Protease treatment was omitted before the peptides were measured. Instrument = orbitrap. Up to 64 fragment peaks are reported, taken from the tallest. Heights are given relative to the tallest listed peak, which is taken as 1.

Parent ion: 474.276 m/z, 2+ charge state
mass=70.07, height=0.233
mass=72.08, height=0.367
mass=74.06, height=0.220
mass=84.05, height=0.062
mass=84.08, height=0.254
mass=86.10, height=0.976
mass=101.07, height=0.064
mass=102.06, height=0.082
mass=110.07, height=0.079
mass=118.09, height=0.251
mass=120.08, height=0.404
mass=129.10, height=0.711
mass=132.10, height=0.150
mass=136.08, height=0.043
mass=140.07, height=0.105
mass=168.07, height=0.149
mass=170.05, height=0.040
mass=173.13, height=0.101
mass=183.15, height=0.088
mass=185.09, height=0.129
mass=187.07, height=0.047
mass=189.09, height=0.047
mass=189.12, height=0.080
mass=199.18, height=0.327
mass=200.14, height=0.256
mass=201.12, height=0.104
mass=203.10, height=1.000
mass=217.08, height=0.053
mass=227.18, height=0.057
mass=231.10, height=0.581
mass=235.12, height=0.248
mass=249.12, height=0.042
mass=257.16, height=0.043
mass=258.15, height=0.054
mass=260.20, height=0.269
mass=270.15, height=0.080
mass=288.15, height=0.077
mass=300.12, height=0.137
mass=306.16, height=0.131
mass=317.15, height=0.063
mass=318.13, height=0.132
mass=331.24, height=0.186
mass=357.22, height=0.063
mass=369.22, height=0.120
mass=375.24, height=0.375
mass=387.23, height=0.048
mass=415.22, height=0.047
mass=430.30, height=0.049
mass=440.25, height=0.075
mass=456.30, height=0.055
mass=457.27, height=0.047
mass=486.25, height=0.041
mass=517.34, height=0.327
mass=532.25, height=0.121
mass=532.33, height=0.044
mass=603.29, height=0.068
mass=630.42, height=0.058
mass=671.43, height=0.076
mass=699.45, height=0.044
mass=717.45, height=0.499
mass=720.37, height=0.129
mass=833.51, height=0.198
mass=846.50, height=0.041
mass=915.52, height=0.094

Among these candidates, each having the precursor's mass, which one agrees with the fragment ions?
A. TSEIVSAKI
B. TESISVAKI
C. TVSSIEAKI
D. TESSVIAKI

B fits best. Matches (b and y ions) = 8 for A, 10 for B, 6 for C and 8 for D.

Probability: 99%
Matched peaks: 203.10 a2, 86.10 immonium L/I, 231.10 b2, 717.45 y7, 72.08 immonium V, 517.34 y5, 260.20 y2, 200.14 AK internal, 84.08 immonium K-NH3, 74.06 a1, 331.24 y3, 132.10 y1, 300.12 b3-H2O, 318.13 b3, 201.12 SI internal, 173.13 SI-CO internal, 102.06 immonium E, 270.15 SIS-H2O internal, 288.15 SIS internal, 84.05 immonium E-H2O, 630.42 y6, 258.15 SVA internal, 217.08 ES internal, 430.30 y4, 387.23 SISV internal, 189.09 ES-CO internal, 699.45 y7-H2O, 846.50 y8